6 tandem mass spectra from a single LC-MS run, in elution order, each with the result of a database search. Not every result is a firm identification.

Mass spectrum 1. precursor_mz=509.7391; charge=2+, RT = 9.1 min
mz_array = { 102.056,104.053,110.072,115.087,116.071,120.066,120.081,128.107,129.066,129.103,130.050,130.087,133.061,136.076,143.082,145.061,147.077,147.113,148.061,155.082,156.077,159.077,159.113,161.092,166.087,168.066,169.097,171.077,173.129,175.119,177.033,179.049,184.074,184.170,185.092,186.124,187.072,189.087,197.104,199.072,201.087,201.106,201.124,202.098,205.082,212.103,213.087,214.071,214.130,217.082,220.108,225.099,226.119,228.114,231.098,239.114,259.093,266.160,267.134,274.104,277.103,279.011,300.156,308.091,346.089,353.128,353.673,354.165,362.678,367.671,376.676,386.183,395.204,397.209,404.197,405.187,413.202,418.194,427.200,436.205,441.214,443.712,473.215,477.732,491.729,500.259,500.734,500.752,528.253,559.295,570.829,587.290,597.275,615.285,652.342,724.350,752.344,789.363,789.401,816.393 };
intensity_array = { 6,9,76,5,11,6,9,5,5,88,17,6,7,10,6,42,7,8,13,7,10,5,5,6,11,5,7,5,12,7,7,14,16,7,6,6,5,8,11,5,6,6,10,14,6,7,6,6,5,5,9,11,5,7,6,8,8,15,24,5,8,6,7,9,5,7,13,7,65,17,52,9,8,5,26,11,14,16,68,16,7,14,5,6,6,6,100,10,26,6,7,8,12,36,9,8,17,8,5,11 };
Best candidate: no confident match

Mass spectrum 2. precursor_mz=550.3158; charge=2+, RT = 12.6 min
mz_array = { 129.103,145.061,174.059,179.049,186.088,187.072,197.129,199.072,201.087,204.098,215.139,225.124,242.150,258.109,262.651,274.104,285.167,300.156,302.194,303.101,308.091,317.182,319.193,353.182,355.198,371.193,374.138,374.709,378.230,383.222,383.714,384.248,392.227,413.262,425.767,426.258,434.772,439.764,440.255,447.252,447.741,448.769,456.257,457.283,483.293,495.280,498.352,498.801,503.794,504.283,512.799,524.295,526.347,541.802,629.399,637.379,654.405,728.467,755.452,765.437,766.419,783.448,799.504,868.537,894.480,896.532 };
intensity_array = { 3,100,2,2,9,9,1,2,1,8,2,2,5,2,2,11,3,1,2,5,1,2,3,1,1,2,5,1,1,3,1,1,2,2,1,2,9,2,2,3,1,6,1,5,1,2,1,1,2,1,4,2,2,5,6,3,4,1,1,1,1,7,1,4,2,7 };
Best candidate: RQKLQELQG
Estimated probability: 0.98
Molecular formula: C46H82N16O15 | Monoisotopic mass: 1098.6146 Da | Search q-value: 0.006 | Organism: Mus musculus
Peak assignments: 204.10: y2; 317.18: y3; 285.17: b2; 413.26: b3; 526.35: b4; 654.41: b5; 783.45: b6; 392.23: b6²⁺; 896.53: b7; 448.77: b7²⁺; 512.80: b8²⁺; 186.09: y2-H2O; 187.07: y2-NH3; 300.16: y3-NH3; 637.38: b5-NH3; 319.19: b5-NH3²⁺; 765.44: b6-H2O; 766.42: b6-NH3; 383.22: b6-H2O²⁺; 383.71: b6-NH3²⁺; 439.76: b7-H2O²⁺; 440.26: b7-NH3²⁺; 503.79: b8-H2O²⁺; 504.28: b8-NH3²⁺; 498.35: a4; 755.45: a6; 868.54: a7; 541.80: precursor-NH3²⁺; 353.18: internal LQE-H2O; 371.19: internal LQE

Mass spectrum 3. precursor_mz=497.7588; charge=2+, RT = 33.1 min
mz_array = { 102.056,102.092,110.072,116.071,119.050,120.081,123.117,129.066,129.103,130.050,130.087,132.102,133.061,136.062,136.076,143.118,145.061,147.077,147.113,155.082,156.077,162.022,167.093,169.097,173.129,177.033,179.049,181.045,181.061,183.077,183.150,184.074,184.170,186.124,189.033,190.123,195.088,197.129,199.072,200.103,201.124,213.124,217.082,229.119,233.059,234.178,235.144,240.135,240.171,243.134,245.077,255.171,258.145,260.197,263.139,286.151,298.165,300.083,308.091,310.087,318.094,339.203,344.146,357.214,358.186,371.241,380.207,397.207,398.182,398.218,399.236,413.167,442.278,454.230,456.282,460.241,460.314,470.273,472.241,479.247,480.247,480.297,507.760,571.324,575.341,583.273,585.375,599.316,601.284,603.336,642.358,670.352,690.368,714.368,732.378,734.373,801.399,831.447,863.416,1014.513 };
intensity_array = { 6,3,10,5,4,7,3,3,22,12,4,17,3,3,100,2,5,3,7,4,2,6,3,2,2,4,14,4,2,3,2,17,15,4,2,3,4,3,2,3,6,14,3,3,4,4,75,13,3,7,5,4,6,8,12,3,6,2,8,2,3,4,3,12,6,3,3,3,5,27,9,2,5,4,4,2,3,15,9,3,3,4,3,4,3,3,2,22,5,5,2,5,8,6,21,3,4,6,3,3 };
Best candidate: YVEKVDEL
Estimated probability: 0.90
Molecular formula: C45H71N9O16 | Monoisotopic mass: 993.5019 Da | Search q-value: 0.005 | Organism: Mus musculus
Peak assignments: 132.10: y1; 603.34: y5; 732.38: y6; 831.45: y7; 263.14: b2; 734.37: b6; 863.42: b7; 243.13: y2-H2O; 714.37: y6-H2O; 235.14: a2; 339.20: internal VEK-H2O; 344.15: internal VDE; 357.21: internal VEK; 456.28: internal VEKV; 472.24: internal EKVD; 102.06: immonium E; 136.08: immonium Y

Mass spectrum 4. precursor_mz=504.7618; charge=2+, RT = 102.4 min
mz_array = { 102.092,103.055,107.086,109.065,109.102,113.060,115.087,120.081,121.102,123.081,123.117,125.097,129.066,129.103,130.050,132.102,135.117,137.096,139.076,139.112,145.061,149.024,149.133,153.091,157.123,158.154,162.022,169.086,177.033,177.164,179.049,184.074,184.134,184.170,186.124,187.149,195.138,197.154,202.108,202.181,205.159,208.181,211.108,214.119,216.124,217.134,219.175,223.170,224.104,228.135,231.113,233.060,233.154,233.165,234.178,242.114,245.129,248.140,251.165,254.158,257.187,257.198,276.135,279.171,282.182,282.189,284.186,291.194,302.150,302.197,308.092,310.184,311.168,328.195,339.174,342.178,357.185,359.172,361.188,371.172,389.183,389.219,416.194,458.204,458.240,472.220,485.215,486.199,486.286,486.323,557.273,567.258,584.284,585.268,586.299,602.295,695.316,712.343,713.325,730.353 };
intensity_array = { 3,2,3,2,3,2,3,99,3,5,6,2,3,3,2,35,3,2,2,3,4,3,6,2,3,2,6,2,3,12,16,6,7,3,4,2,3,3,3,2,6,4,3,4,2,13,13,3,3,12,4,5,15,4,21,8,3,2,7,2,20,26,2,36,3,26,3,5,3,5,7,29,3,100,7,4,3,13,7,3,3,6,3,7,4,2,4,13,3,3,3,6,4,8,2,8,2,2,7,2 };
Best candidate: SGPFNVQFL
Estimated probability: 0.95
Molecular formula: C48H69N11O13 | Monoisotopic mass: 1007.5076 Da | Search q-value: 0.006 | Organism: Mus musculus
Peak assignments: 132.10: y1; 279.17: y2; 145.06: b2; 242.11: b3; 389.18: b4; 602.30: b6; 730.35: b7; 389.22: y3-H2O; 224.10: b3-H2O; 371.17: b4-H2O; 485.22: b5-H2O; 486.20: b5-NH3; 584.28: b6-H2O; 585.27: b6-NH3; 712.34: b7-H2O; 713.33: b7-NH3; 214.12: a3; 361.19: a4; 302.15: internal GPF; 342.18: internal NVQ; 359.17: internal PFN; 416.19: internal GPFN; 458.24: internal PFNV; 586.30: internal PFNVQ; 120.08: immonium F

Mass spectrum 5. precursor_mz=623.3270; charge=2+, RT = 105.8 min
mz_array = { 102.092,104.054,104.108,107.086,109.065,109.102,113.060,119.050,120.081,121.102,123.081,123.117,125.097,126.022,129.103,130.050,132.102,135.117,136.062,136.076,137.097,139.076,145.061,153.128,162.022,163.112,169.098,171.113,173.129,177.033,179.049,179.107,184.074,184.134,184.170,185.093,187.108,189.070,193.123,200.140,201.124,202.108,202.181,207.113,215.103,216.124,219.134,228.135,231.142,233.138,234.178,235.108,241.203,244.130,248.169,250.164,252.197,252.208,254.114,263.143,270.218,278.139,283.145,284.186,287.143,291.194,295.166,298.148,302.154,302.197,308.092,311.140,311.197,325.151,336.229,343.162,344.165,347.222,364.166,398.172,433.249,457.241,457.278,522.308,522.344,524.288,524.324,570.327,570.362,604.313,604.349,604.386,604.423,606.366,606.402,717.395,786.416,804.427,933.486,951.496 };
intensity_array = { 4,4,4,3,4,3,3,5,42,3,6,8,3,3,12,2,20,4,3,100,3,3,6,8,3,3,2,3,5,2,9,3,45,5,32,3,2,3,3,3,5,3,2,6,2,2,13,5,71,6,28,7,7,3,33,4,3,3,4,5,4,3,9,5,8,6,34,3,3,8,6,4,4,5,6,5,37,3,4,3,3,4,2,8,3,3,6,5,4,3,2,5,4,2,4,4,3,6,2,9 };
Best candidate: VDKNIFSFYL
Estimated probability: 0.90
Molecular formula: C61H88N12O16 | Monoisotopic mass: 1244.6441 Da | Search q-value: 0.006
Peak assignments: 132.10: y1; 295.17: y2; 215.10: b2; 457.24: b4; 570.33: b5; 717.40: b6; 804.43: b7; 951.50: b8; 786.42: b7-H2O; 933.49: b8-H2O; 187.11: a2; 398.17: internal SFY; 120.08: immonium F; 136.08: immonium Y

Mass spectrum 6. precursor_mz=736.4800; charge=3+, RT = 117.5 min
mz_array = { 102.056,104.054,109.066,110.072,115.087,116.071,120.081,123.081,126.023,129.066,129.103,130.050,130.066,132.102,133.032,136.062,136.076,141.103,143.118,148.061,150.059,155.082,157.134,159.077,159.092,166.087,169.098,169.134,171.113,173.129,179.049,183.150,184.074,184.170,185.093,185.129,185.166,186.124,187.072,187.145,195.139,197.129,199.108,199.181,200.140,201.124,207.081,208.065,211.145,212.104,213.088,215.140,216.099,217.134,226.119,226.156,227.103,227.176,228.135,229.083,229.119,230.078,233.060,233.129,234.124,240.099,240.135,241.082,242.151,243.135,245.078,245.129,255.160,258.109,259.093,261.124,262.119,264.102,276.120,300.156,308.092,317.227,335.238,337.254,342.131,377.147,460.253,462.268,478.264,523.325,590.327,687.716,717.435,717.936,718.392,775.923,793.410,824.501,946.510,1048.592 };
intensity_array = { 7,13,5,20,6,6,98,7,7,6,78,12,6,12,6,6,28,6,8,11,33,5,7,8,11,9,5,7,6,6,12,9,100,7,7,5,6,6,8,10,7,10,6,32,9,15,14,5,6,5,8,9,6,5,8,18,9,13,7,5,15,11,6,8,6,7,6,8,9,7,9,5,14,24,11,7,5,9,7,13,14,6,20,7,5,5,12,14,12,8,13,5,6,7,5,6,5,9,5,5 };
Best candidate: no peptide assigned

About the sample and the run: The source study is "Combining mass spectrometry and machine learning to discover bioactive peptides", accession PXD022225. The sample is from Mus musculus. Peptidome map of seven metabolically active mouse tissues (liver, muscle, ileum, brain, pancreas, epididymal and subcutaneous fat) from four diabetes-research mouse groups: leptin receptor-deficient db/db versus db/+ on C57BL/KS, and C57BL/6J on low-fat versus high-fat diet, with 12 animals per group. The data were used to train a machine learning model that ranks candidate bioactive peptides, some of which were then tested for function. Peptides analyzed as is, no protease digest. Which fragmentation method? HCD.